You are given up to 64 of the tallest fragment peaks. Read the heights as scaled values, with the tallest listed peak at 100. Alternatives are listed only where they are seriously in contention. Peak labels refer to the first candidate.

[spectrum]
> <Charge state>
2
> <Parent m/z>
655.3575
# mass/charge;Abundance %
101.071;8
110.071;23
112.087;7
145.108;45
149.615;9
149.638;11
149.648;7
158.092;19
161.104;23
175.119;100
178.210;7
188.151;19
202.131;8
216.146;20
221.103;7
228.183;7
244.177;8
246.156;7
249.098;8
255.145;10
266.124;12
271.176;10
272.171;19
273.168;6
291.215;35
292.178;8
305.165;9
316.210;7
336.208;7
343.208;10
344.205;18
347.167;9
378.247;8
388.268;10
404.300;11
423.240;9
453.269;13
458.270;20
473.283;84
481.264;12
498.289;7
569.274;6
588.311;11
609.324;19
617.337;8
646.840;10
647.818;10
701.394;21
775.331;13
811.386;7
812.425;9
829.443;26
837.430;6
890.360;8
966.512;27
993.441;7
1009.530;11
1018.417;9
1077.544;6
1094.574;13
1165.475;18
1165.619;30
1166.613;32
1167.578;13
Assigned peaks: y1 (175.119); y4 (473.283); y5 (588.311); y6 (701.394); y8 (966.512); y9 (1094.574); b1 (216.146); b2 (344.205); b3 (481.264); b4 (609.324); b6 (837.430); y1-17 (158.092); y2-17 (271.176); y7-17 (812.425); y9-17 (1077.544); a1 (188.151); a2 (316.210); a3 (453.269); precursor-17^2 (646.840); QH internal (266.124); imm. Q (101.071); imm. H (110.071); imm. R-17 (112.087); intact tag (145.108)
Interpretation: [iTRAQ4plex]-AQHQIN[Deamidated]GQLR
Chance of being right: 0.99
Share of listed intensity explained: 52% | Bonds covered: 7 of 9 | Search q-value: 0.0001 | Protein: Tektin-like protein 1 (Tektl1, Q9D4K7) | Residues: 143-152 | Species: Mus musculus

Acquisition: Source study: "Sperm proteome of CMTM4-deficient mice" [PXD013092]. Source organism: Mus musculus. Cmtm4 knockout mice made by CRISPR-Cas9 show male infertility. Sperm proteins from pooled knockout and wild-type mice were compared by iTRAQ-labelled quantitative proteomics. Sample conditions: material: sperm; itraq mix: Cmtm4 knockout and wild type. The enzyme used for digestion was trypsin. MS used: Q Exactive.